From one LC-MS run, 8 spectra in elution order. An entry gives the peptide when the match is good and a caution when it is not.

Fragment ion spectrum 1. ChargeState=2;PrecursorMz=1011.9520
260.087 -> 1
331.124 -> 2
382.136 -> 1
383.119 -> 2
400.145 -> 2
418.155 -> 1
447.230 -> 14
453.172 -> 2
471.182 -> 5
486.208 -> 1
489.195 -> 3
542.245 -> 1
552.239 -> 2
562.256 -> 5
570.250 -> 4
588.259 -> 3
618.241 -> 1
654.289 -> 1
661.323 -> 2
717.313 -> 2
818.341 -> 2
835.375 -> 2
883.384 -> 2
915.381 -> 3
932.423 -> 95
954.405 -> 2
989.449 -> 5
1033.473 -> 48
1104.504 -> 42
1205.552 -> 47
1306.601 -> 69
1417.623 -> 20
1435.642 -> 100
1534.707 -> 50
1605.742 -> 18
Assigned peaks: none
Proposed peptide: unassigned

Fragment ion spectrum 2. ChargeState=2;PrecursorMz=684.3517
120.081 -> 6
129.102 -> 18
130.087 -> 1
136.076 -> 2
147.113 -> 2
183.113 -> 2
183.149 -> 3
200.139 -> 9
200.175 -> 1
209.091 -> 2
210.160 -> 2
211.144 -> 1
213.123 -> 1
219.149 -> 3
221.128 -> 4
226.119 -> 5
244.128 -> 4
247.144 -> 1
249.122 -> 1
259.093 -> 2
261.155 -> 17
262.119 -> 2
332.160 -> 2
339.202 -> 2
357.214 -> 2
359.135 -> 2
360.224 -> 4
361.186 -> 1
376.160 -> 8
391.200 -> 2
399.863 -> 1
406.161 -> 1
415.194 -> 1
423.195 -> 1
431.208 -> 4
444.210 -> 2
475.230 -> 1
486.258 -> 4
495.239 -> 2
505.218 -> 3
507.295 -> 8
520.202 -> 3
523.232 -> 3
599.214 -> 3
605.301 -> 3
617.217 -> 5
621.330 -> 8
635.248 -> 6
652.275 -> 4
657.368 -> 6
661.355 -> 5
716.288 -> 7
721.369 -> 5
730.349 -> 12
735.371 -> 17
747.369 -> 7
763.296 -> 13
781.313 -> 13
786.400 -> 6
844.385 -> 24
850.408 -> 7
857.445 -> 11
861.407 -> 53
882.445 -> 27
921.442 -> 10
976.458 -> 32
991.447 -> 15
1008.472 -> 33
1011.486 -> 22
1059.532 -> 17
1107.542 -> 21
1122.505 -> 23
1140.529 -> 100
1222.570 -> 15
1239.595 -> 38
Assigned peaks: 147.11: y(1)+ +K | 261.16: y(2)+ +N | 360.22: y(3)+ +V | 1239.60: y(12)+ | 444.21: b(4)+ | 1008.47: b(10)+ | 1107.54: b(11)+ +V | 129.10: y(1)-H2O+ | 130.09: y(1)-NH3+ | 244.13: y(2)-NH3+ | 1222.57: y(12)-NH3+ | 991.45: b(10)-NH3+
Proposed peptide: KGEENHGGAKVNK
Chance of being right: 50%

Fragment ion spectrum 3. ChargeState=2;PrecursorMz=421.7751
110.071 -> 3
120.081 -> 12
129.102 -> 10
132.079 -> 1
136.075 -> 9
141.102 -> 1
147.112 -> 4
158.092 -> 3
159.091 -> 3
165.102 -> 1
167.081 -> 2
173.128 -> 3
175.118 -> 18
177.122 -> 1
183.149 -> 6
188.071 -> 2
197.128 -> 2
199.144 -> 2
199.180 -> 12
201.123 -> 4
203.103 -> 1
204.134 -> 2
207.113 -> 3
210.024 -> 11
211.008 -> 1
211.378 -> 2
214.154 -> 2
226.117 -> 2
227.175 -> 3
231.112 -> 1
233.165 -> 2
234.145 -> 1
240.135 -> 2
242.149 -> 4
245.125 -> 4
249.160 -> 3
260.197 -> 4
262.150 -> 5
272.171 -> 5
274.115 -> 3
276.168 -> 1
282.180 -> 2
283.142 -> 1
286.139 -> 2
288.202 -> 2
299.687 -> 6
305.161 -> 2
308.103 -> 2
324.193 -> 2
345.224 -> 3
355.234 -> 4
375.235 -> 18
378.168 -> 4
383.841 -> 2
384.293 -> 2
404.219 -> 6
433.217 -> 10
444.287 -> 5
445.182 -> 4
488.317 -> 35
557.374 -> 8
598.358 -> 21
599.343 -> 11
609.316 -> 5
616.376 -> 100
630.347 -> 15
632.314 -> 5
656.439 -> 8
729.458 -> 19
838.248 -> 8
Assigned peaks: 175.12: y(1)+ +R | 288.20: y(2)+ +L | 488.32: y(4)+ +SL | 616.38: y(5)+ +Q | 729.46: y(6)+ +I | 227.18: b(2)+ +LI | 355.23: b(3)+ +Q | 158.09: y(1)-NH3+ | 598.36: y(5)-H2O+ | 599.34: y(5)-NH3+ | 299.69: y(5)-H2O++ | 199.18: a(2)+ | 173.13: int SL-CO | 201.12: int SL | 214.15: int IQ-CO | 242.15: int IQ
Proposed peptide: LIQSLLR
Chance of being right: 85%

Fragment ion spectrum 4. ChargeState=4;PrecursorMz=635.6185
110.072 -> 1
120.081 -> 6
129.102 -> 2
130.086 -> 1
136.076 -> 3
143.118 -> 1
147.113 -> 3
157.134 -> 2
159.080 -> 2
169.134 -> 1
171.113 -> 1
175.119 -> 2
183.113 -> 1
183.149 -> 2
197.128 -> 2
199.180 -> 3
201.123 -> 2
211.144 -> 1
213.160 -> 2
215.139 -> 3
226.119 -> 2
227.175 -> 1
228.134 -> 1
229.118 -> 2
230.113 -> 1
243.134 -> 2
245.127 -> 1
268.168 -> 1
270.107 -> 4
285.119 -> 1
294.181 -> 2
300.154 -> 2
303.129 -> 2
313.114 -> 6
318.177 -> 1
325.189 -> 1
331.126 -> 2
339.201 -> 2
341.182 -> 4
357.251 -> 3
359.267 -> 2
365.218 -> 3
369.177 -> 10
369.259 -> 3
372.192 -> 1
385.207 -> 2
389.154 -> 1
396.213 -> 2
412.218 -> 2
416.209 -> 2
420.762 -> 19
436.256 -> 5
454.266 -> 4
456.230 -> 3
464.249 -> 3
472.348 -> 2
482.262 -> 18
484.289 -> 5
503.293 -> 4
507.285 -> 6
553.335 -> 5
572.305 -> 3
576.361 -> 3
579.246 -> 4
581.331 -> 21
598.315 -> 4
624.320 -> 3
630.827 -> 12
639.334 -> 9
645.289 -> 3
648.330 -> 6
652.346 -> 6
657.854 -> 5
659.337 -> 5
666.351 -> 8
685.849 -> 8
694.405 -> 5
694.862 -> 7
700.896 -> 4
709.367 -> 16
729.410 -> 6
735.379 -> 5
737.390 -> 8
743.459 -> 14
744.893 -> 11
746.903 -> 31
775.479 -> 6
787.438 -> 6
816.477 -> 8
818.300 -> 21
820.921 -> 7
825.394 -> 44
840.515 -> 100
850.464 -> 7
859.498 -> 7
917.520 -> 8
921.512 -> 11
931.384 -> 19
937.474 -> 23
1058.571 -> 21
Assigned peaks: none
Proposed peptide: unknown

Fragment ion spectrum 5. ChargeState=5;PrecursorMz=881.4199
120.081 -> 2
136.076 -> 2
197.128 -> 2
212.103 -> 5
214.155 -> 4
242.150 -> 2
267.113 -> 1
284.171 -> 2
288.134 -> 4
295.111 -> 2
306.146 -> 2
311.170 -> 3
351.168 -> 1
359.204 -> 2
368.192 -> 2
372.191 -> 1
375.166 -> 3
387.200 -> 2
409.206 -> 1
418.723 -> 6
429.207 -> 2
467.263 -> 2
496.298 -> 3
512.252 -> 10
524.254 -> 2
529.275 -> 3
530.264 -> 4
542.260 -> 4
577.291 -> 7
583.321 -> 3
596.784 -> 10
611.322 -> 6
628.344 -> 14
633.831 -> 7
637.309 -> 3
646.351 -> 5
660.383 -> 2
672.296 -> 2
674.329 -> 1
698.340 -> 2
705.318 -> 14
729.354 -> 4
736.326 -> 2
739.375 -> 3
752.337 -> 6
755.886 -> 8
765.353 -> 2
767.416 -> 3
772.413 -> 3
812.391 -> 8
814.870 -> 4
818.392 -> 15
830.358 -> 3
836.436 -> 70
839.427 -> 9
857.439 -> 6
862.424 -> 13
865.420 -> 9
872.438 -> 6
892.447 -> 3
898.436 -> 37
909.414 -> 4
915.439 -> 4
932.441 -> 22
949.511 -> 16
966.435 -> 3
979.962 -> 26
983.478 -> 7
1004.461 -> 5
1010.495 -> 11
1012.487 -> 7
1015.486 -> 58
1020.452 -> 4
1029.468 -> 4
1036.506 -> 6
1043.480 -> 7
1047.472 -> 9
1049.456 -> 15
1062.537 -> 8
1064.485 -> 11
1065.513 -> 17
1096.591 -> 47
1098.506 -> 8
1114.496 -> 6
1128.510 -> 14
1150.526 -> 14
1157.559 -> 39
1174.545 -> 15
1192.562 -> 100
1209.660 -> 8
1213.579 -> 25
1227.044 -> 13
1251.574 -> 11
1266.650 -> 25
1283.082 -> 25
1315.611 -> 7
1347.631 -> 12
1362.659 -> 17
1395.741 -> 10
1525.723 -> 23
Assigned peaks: none
Proposed peptide: unknown

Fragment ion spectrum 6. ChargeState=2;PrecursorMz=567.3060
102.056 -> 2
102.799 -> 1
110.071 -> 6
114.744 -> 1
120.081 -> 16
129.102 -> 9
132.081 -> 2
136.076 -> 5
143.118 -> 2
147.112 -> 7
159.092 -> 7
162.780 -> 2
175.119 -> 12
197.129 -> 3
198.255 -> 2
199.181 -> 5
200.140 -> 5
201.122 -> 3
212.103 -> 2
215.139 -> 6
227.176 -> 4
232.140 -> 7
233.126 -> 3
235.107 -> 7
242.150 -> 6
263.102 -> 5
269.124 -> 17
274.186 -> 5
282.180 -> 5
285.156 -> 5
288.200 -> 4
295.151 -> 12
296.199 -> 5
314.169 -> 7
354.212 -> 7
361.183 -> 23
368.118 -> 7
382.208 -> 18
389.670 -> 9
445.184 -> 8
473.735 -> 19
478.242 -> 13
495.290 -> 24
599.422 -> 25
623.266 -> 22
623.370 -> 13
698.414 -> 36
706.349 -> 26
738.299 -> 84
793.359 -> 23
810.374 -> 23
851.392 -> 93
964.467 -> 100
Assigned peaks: none
Proposed peptide: not identified

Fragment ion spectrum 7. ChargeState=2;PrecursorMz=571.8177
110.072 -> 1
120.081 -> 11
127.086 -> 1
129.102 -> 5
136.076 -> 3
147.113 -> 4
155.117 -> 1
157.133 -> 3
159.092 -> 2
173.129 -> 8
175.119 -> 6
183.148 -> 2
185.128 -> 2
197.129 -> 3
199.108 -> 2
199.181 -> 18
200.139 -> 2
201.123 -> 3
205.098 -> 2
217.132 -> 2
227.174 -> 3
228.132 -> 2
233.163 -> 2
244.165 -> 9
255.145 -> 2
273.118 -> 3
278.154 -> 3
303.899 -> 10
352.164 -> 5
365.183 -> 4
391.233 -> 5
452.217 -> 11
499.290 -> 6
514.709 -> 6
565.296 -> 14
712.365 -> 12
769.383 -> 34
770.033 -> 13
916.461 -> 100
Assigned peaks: 147.11: y(1)+ +K | 565.30: y(5)+ | 712.37: y(6)+ +F | 769.38: y(7)+ +G | 916.46: y(8)+ +F | 227.17: b(2)+ +LL | 129.10: y(1)-H2O+ | 199.18: a(2)+ | 157.13: int LA-CO | 185.13: int LA | 352.16: int FGF | 120.08: immonium F
Proposed peptide: LLFGFM(ox)LASK
Chance of being right: 80%

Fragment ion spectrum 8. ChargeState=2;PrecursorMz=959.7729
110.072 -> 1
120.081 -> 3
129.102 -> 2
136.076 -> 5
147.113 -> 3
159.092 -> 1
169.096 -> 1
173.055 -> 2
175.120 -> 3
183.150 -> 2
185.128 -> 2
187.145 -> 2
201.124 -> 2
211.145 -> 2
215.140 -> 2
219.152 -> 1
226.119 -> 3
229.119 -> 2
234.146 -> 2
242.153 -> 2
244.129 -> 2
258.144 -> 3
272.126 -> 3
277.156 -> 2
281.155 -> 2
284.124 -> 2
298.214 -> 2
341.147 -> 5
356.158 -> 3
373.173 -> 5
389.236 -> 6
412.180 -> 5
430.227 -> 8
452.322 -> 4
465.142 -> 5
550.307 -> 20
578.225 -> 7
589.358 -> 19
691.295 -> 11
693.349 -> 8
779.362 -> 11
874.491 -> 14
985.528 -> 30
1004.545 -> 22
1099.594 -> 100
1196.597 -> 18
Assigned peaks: none
Proposed peptide: none found

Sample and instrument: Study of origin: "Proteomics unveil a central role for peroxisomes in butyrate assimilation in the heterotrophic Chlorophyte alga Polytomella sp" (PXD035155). Sample: Polytomella sp. SAG 198.80. Experimental condition: strain: SAG 198.80; material: cells; medium: HBP medium with butyrate (1 gC/L); time: exponential growth phase. For digestion, trypsin was used. Instrument | Q Exactive HF.